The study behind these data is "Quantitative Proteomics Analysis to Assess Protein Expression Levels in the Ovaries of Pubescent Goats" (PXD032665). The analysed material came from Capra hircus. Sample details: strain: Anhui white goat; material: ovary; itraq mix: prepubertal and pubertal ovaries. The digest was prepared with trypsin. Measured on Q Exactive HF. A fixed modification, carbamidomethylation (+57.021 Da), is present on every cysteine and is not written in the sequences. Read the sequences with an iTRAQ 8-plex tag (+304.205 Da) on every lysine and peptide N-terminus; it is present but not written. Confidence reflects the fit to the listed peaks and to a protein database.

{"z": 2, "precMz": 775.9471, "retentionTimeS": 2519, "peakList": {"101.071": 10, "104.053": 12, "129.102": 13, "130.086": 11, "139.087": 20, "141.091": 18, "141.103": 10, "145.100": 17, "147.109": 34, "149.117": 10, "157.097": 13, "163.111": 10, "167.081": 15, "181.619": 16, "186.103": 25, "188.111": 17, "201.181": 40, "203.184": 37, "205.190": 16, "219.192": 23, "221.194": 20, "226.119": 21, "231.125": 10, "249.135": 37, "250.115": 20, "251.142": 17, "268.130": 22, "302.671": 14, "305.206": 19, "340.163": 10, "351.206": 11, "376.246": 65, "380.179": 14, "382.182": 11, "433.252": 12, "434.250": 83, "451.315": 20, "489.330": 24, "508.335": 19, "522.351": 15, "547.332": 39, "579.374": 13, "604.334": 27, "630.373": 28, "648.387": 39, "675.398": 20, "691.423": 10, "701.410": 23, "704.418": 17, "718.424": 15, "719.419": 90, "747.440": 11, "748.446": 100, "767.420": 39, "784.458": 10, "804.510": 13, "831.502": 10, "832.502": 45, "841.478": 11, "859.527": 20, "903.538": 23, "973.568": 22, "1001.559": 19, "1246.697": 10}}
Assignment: AIYDIYGK
Estimated confidence: strong
Other candidates: nothing close
Molecular formula: C59[13C]14H115N15[15N]2O19
Explained intensity: 11%
Bonds covered: 5 of 7
Residues whose order the peaks leave open: Y3-D4, I5-Y6
Identified fragments: 376.246 [b1], 451.315 [y1], 489.330 [b2], 508.335 [y2], 767.420 [b4]